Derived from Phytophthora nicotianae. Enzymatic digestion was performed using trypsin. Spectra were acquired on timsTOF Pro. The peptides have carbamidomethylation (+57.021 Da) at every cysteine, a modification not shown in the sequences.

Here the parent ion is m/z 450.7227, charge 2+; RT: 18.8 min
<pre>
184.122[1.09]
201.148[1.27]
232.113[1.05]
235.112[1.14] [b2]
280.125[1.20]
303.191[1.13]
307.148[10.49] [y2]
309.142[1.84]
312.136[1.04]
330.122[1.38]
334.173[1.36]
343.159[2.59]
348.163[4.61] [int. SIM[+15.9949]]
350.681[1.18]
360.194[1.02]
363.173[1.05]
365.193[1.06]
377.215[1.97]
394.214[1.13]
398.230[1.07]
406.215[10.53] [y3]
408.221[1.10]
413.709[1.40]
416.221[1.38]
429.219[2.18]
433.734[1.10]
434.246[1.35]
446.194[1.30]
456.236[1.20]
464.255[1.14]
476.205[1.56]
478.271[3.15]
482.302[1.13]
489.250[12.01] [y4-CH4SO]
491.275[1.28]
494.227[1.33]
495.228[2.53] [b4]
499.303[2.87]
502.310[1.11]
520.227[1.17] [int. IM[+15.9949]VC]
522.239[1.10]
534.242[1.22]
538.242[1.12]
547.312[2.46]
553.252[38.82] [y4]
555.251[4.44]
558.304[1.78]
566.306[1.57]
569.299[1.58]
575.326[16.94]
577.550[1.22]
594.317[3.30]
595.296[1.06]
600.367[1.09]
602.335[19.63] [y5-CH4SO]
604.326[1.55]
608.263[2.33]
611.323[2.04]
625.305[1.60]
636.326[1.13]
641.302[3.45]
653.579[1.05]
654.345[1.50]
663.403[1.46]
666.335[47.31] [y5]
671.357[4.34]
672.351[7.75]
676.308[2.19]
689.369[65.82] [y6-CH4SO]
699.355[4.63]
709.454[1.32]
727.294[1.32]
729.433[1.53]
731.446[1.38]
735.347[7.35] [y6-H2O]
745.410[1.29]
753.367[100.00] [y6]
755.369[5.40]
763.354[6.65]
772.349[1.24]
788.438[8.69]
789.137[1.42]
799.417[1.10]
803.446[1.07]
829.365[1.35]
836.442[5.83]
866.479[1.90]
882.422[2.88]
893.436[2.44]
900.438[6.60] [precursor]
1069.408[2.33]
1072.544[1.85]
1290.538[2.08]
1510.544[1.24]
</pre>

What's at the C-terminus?
Residue: lysine (K).

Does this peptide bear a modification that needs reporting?
Yes. To report: oxidation on M4.

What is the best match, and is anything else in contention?
1. FSIM[+15.9949]VCK - very high, 99%

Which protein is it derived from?
40S ribosomal protein S18 (AM587_10004270, A0A0W8BZL3), residues 47 to 53 (shared; other genes: 1).

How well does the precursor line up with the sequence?
The m/z should be 450.7195 in theory, so the error is +7.0 ppm.